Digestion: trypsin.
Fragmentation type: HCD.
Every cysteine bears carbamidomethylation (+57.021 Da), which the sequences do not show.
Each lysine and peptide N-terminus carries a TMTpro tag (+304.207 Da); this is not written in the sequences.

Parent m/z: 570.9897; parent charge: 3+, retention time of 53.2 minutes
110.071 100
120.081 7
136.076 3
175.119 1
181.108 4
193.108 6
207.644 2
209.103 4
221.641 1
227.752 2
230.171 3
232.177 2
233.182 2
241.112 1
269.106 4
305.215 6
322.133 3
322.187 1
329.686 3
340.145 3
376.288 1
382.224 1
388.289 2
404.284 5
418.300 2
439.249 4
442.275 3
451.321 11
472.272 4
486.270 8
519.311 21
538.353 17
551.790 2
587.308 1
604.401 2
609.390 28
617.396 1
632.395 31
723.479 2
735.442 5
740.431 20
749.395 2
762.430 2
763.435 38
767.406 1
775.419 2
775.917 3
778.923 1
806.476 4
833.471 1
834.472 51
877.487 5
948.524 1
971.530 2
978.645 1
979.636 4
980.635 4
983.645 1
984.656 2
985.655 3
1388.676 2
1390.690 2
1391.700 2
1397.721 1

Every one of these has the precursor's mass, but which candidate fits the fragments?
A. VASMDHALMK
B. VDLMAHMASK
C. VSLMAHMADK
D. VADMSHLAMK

Selected: B, VDLMAHMASK. Counting the matched b and y ions gives 2 for A, 16 for B, 6 for C and 2 for D.

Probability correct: 99%
Peak annotations: {"110.071": "immonium H", "181.108": "internal-AH-28", "209.103": "internal-AH", "241.112": "internal-HM-28", "269.106": "internal-HM", "305.215": "cleaved tag", "340.145": "internal-MAH", "376.288": "a1", "404.284": "b1", "439.249": "y5^2", "451.321": "y1", "486.270": "b6^2", "519.311": "b2", "538.353": "y2", "551.790": "b7^2", "587.308": "b8^2", "604.401": "a3", "609.390": "y3", "632.395": "b3", "735.442": "a4", "740.431": "y4", "763.435": "b4", "806.476": "a5", "834.472": "b5", "877.487": "y5", "948.524": "y6", "971.530": "b6"}